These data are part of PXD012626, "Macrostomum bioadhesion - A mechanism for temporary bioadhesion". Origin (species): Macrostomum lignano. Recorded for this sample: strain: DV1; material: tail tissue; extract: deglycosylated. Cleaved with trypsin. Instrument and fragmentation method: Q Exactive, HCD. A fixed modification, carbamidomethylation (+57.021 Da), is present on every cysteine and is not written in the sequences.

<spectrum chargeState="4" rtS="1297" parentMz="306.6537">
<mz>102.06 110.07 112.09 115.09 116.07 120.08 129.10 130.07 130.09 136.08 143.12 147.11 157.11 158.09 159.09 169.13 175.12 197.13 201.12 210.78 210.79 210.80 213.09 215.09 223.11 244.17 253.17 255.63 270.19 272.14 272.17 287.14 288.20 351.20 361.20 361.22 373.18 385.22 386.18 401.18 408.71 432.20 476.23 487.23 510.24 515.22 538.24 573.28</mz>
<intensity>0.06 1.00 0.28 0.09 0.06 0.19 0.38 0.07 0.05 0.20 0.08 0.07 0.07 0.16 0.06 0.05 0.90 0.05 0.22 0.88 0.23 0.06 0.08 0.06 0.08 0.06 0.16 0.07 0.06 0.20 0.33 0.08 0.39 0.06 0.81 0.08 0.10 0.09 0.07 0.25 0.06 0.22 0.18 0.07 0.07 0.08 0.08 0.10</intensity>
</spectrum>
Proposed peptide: IRDEHPDWR
Probability correct: 99%
Competing matches: nothing close
Modified residues: none
Calculated monoisotopic mass: 1222.5843 Da
Precursor mass error: +1.1 ppm
Backbone bonds with an ion: 6 of 8
Fragment annotation:
- y1, 175.12
- y2, 361.20
- y3, 476.23
- y4, 573.28
- y4^2, 287.14
- b2, 270.19
- b3, 385.22
- b7^2, 432.20
- y1-H2O, 157.11
- y1-NH3, 158.09
- b2-NH3, 253.17
- int(PD), 213.09
- int(RD), 272.14
- int(RDE), 401.18
- int(RDEH), 538.24
- Imm-E, 102.06
- Imm-H, 110.07
- Imm-R-NH3, 112.09
- Imm-W, 159.09